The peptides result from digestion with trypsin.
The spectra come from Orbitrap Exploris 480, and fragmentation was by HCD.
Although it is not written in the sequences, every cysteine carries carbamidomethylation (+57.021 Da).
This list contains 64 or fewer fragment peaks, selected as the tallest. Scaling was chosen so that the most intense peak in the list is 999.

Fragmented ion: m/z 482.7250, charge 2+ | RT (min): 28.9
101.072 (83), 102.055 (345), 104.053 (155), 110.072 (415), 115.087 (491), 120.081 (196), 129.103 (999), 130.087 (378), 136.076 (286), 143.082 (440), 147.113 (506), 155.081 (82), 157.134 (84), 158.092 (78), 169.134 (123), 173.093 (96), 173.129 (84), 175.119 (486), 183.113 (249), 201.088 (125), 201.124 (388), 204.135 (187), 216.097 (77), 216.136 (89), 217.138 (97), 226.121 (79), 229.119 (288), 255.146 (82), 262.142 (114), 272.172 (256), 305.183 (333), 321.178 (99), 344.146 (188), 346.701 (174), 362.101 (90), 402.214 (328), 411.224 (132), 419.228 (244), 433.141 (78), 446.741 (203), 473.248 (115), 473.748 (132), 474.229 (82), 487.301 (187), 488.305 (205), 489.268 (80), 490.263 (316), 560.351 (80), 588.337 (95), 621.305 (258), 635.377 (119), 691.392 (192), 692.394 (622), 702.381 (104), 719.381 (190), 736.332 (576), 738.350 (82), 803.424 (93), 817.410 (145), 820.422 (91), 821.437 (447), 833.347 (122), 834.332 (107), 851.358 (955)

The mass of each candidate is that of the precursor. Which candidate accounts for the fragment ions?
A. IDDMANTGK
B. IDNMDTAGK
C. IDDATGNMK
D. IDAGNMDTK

A fits best.

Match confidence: 99%
Marked peaks:
m/z 104.053: imm. M
m/z 129.103: y1-H2O+
m/z 130.087: y1-NH3+
m/z 147.113: y1+
m/z 201.124: a2+
m/z 204.135: y2+
m/z 229.119: b2+
m/z 305.183: y3+
m/z 344.146: b3+
m/z 362.101: int(DDM)
m/z 419.228: y4+
m/z 433.141: int(DDMA)
m/z 490.263: y5+
m/z 621.305: y6+
m/z 736.332: y7+
m/z 833.347: y8-H2O+
m/z 834.332: y8-NH3+
m/z 851.358: y8+